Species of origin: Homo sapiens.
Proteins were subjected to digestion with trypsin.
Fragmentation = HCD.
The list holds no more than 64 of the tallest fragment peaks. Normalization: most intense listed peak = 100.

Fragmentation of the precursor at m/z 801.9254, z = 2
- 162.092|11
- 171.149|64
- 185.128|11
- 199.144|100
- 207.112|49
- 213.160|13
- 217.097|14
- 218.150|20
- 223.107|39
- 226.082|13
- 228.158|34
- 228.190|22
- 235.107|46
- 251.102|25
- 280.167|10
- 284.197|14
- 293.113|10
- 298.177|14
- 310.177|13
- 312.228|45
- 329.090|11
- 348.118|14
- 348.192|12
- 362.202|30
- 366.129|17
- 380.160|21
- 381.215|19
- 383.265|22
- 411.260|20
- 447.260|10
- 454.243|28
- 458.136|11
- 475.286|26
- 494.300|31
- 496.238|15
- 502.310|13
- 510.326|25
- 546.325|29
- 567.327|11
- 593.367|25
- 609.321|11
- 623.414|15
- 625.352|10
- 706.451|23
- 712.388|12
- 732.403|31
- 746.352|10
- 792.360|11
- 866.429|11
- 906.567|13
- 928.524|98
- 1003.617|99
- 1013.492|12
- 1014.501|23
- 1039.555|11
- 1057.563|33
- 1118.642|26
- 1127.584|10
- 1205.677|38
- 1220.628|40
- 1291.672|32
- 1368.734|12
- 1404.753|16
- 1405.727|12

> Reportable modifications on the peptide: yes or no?
No modification to report.

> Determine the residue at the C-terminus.
It is lysine (K).

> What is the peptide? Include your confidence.
1) FSYSDPSIIVLYAK (very high)

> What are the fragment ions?
- y2, 218.150
- y3, 381.215
- y4, 494.300
- y5, 593.367
- y6, 706.451
- y8, 906.567
- y9, 1003.617
- y9²⁺, 502.310
- y10, 1118.642
- y11, 1205.677
- y12, 1368.734
- b2, 235.107
- b2-H2O, 217.097
- b3-H2O, 380.160
- a2, 207.112
- internal PSI-H2O, 280.167
- internal PSI, 298.177
- internal YSD-H2O, 348.118
- internal LYA, 348.192
- internal YSD, 366.129
- internal PSII, 411.260
- internal VLYA, 447.260
- internal PSIIV, 510.326
- internal PSIIVL, 623.414

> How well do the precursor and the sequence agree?
Using the theoretical m/z of 801.9243, one obtains an error of +1.3 ppm.

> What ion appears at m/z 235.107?
The ion b2 accounts for m/z 235.107: the first 2 residues (FS), charge 1+.